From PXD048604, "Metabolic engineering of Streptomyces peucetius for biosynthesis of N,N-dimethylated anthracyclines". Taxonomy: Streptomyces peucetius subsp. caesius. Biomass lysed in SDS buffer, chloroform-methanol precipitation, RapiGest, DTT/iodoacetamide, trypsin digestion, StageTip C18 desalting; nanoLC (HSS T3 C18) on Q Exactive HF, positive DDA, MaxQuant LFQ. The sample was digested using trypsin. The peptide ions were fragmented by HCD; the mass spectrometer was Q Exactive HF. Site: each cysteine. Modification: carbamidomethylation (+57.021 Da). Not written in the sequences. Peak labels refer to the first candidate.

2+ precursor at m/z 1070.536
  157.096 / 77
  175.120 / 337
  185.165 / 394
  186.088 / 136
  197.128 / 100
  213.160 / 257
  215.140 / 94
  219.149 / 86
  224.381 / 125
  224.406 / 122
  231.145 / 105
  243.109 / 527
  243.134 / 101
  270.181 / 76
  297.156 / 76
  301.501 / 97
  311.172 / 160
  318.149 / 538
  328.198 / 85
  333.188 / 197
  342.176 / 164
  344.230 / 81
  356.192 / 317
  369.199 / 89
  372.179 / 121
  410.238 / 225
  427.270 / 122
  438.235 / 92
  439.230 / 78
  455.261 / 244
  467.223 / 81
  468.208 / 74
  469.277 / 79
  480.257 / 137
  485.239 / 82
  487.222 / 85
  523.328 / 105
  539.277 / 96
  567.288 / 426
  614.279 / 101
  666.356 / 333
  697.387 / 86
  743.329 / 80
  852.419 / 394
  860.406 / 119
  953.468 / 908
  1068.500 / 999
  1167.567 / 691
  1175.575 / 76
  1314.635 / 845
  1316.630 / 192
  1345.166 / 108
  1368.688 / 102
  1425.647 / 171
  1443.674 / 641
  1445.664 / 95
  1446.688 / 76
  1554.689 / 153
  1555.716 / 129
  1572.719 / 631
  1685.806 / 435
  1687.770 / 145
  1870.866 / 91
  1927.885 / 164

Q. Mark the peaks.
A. 157.096 internal VG, 175.120 y(1), 185.165 a(2), 186.088 internal GQ, 213.160 b(2), 215.140 internal LE-CO, 243.109 internal GGQ, 243.134 internal LE, 270.181 b(3), 333.188 y(3), 342.176 internal VGGQ, 356.192 internal GGQL, 372.179 internal LEE, 438.235 b(5)-NH3, 455.261 b(5), 480.257 y(4), 567.288 y(5), 666.356 y(6), 697.387 b(7), 852.419 y(8), 953.468 y(9), 1068.500 y(10), 1167.567 y(11), 1314.635 y(12), 1443.674 y(13), 1572.719 y(14), 1685.806 y(15), 1870.866 y(17)

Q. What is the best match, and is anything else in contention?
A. IVGGQLEEFVDTGEVSFSAR
How sure: almost certain